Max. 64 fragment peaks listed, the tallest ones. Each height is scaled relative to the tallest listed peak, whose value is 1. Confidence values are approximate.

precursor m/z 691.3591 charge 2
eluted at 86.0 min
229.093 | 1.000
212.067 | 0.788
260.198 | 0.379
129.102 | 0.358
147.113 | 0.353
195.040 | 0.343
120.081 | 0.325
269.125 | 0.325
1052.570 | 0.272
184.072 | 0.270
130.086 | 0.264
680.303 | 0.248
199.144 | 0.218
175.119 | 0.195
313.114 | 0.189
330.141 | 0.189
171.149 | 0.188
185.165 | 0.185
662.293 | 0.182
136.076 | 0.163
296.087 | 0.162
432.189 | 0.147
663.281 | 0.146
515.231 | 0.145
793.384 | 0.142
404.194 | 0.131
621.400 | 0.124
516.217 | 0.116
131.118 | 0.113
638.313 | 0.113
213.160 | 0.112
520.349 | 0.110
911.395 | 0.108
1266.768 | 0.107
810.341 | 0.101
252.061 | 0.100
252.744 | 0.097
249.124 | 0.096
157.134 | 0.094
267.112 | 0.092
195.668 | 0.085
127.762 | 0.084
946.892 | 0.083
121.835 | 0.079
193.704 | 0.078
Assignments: 147.113 -> y1, 260.198 -> y2, 520.349 -> y4, 621.400 -> y5, 1052.570 -> y9, 229.093 -> b2, 330.141 -> b3, 129.102 -> y1-H2O, 130.086 -> y1-NH3, 212.067 -> b2-NH3, 313.114 -> b3-NH3, 249.124 -> int TF, 269.125 -> int PGN, 432.189 -> int PGNY, 680.303 -> int PGNYTF, 120.081 -> immonium F, 136.076 -> immonium Y
Assignment: NNTPGNYTFILK
ID confidence: 0.99
PTMs: none
Error: -0.1 ppm
Explained intensity: 58%
Protein: DsRNA-binding protein (PMI1341, B4EW32)
Location: 91-102
Protein's organism: Proteus mirabilis

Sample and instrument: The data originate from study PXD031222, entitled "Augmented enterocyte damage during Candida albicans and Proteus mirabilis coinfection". Species listed for the study: Candida albicans and Proteus mirabilis HI4320. Sample conditions: strain: HI4320; medium: KBM cell culture medium; treatment: none (unconditioned medium); time: 5 h. Digestion of the proteins employed trypsin. The experiment used Q Exactive HF as its mass spectrometer.